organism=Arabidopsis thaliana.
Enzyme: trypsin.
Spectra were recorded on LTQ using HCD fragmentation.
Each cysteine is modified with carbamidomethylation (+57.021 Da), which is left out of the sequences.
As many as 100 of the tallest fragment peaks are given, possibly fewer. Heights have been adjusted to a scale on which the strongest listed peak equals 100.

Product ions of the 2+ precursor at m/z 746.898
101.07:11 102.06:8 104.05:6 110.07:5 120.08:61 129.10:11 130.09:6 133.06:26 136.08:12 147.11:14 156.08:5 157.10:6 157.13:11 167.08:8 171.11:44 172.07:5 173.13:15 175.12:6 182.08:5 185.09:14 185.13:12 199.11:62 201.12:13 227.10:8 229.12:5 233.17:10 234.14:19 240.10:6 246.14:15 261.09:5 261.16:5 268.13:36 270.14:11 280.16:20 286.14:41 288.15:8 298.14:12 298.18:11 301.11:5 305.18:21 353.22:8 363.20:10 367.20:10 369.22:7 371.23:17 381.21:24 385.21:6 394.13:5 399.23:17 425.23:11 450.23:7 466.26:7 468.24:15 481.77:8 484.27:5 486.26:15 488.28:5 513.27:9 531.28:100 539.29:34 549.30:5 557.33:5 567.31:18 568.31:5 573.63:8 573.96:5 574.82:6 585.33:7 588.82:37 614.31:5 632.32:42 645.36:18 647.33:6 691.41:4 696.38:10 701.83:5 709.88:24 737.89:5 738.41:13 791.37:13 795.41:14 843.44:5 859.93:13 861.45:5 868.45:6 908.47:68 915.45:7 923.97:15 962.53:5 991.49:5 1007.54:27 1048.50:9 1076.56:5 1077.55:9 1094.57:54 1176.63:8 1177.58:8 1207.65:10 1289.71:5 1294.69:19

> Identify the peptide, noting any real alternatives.
TPSLSVYLTPEASK (99%)

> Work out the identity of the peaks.
y1 at 147.11, y2 at 234.14, y3 at 305.18, y5 at 531.28, y6 at 632.32, y8 at 908.47, y9 at 1007.54, y10 at 1094.57, y11 at 1207.65, y12 at 1294.69, y13(2+) at 696.38, b2 at 199.11, b3 at 286.14, b4 at 399.23, b5 at 486.26, b6 at 585.33, y1-18 at 129.10, y1-17 at 130.09, y3-17 at 288.15, y5-18 at 513.27, y6-18 at 614.31, y10-18 at 1076.56, y10-17 at 1077.55, b3-18 at 268.13, b4-18 at 381.21, b5-18 at 468.24, b6-18 at 567.31, a2 at 171.11, a4 at 371.23, a6 at 557.33, precursor-18(2+) at 737.89, int. PS-28 at 157.10, int. PS-18 at 167.08, int. SL-28 at 173.13, int. PS at 185.09, int. SL at 201.12, int. PE at 227.10, int. PSL-18 at 280.16, int. PEA at 298.14, int. PSL at 298.18, int. PSLS at 385.21, int. PSLSV at 484.27, int. PSLSVY at 647.33, immonium E at 102.06, immonium Y at 136.08